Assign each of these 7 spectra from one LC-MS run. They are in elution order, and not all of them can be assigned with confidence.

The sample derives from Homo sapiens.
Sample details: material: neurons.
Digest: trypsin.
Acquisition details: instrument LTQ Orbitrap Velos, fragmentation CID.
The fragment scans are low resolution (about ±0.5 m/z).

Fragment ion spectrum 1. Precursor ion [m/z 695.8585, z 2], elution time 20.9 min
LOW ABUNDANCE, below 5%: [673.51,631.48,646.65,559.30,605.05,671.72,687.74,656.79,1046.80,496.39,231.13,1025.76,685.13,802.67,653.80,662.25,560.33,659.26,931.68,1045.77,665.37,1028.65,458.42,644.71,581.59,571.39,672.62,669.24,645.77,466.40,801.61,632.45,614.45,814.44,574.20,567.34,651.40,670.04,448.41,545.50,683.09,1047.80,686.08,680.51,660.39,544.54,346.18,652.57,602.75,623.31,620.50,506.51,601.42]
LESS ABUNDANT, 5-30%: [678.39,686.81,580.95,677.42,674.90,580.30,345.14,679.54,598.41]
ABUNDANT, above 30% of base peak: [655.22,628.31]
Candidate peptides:
#1 TETQEKN(deam)TLPTK: fair
#2 TETQ(deam)EKNTLPTK: speculative
Localization is not certain.
Interpreted peaks (top candidate): {"345.14": "y3", "458.42": "y4", "559.30": "y5", "931.68": "y8", "466.40": "y8^2", "580.95": "y10^2", "571.39": "b5-18", "814.44": "b7-18", "1028.65": "b9-18", "686.81": "precursor-18^2"}

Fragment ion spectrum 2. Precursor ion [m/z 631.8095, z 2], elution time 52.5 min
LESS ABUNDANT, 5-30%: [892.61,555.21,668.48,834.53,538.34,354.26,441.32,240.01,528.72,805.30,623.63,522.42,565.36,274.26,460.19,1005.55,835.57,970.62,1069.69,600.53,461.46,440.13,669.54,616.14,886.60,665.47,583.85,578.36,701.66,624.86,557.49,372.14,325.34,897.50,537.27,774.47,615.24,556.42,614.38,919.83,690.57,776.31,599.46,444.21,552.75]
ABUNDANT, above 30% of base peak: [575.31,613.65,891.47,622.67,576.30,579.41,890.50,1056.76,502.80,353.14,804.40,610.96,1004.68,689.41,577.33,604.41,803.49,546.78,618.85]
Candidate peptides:
#1 TVEEAENIAVTS: tentative
Interpreted peaks: {"604.41": "y6", "804.40": "y8", "886.60": "b8", "1056.76": "b10", "441.32": "b4-18", "622.67": "precursor-18^2", "805.30": "y8 13C"}

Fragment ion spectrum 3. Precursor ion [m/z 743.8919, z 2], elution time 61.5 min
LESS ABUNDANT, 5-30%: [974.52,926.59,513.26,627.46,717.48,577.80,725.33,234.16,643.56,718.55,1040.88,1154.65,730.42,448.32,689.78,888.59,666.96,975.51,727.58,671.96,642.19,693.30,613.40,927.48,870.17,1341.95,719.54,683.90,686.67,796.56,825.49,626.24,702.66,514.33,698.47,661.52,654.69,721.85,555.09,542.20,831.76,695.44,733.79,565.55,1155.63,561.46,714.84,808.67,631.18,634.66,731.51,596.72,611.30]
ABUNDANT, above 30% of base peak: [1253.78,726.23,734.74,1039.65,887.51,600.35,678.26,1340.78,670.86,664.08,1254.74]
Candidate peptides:
#1 KLGDVSPTQIDVSQ: firm
Interpreted peaks: {"234.16": "y2", "448.32": "y4", "561.46": "y5", "887.51": "y8", "974.52": "y9", "513.26": "b5", "600.35": "b6", "926.59": "b9", "1039.65": "b10", "1154.65": "b11", "1253.78": "b12", "1340.78": "b13", "670.86": "b13^2", "734.74": "precursor-18^2", "514.33": "b5 13C", "888.59": "y8 13C", "927.48": "b9 13C", "975.51": "y9 13C", "1155.63": "b11 13C", "1254.74": "b12 13C", "1341.95": "b13 13C"}

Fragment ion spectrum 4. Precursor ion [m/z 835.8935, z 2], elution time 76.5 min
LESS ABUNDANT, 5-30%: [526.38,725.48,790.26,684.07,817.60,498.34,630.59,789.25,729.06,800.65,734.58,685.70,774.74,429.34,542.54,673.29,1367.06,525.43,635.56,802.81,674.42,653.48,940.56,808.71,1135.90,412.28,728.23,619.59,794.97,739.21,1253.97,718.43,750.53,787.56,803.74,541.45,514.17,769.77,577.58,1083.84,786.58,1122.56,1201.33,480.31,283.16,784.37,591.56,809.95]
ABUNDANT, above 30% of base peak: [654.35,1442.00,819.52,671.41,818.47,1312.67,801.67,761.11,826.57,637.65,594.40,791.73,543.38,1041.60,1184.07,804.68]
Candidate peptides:
#1 LGLGIDEDEVAAEEPN: speculative
Interpreted peaks: {"630.59": "y6", "1041.60": "b10", "1312.67": "b13", "1442.00": "b14", "541.45": "a6 or y5-18", "826.57": "precursor-18^2"}

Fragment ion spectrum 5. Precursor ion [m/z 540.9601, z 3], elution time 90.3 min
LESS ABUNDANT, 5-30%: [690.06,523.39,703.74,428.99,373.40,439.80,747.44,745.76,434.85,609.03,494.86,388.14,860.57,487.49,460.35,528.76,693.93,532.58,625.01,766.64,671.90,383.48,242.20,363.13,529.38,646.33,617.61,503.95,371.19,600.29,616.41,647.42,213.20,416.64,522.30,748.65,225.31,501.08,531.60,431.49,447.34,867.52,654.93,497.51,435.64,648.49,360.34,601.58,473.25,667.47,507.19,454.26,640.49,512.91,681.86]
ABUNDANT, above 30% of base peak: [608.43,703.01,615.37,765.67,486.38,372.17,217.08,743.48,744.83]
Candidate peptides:
#1 EIYPYVIQELRPT: firm
Interpreted peaks: {"217.08": "y2", "486.38": "y4", "615.37": "y5", "743.48": "y6", "372.17": "y6^2", "428.99": "y7^2", "608.43": "y10^2", "690.06": "y11^2", "765.67": "b6", "383.48": "b6^2", "439.80": "b7^2", "503.95": "b8^2", "625.01": "b10^2", "703.01": "b11^2", "747.44": "b6-18", "494.86": "b8-18^2", "487.49": "y4 13C", "616.41": "y5 13C", "766.64": "b6 13C"}

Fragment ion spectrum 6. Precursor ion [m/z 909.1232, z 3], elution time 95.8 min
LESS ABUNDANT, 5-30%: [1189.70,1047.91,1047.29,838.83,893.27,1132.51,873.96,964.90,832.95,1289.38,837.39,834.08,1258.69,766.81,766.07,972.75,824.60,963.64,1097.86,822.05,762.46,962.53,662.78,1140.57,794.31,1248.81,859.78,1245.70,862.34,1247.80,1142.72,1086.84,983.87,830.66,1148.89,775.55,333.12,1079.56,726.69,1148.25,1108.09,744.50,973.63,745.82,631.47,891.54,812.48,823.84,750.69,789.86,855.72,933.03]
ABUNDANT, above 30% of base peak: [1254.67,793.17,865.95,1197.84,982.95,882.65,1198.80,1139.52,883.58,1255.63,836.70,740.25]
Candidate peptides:
#1 HVGDLGNVTADKDGVADVSIEDSVISL: good
Interpreted peaks: {"762.46": "y7", "962.53": "y9", "1247.80": "y12", "893.27": "b9", "1079.56": "b11", "740.25": "b15^2", "775.55": "b16^2", "832.95": "b17^2", "882.65": "b18^2", "982.95": "b20^2", "1047.29": "b21^2", "1148.25": "b23^2", "1197.84": "b24^2", "836.70": "b25^3", "744.50": "y7-18"}

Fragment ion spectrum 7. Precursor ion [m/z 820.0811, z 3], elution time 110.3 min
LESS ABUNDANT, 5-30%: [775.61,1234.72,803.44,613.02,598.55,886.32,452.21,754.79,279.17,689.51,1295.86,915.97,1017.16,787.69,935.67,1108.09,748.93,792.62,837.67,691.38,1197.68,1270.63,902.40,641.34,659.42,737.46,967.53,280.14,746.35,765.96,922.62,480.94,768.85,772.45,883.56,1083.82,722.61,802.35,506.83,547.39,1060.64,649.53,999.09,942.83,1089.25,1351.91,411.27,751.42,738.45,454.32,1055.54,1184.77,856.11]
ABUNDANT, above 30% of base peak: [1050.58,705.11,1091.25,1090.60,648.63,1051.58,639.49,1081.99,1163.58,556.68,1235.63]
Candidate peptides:
#1 SVHPYEVAEVIALPVEQGNFPY: good
Interpreted peaks: {"279.17": "y2", "1050.58": "y9", "1163.58": "y10", "1234.72": "y11", "883.56": "b8", "506.83": "b9^2", "556.68": "b10^2", "613.02": "b11^2", "1295.86": "b12", "648.63": "b12^2", "705.11": "b13^2", "1017.16": "b19^2", "1090.60": "b20^2", "639.49": "b12-18^2", "922.62": "b17-18^2", "1051.58": "y9 13C"}